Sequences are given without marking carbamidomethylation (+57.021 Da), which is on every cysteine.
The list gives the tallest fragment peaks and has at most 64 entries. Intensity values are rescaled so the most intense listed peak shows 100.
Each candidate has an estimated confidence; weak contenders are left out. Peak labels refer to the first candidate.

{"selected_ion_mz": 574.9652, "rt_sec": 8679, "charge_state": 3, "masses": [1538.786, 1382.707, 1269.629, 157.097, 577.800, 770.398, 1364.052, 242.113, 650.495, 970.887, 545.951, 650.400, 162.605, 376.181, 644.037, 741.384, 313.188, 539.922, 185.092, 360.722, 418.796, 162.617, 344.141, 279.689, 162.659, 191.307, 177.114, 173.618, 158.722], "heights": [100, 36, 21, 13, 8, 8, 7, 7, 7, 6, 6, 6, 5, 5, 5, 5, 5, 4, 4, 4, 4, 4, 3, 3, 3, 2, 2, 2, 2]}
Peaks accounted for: y10 at 1269.629 | y11 +L at 1382.707 | y12(2+) +V at 741.384 | y13 +G at 1538.786 | y14(3+) +P at 545.951 | b2 +SP at 185.092 | b3 +G at 242.113 | a2 at 157.097
Leading candidate: SPGVLFLQ(deam)FGDETRR [0.30] or none of these [0.70]
Measured neutral mass: 1721.874 Da

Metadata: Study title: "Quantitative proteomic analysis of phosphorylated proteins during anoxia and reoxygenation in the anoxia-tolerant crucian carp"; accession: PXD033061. Biological source: Carassius carassius. Recorded for this sample: material: brain; extract: phosphopeptides (TiO2 enrichment). Digest: trypsin. Measurements were performed with Q Exactive as the instrument.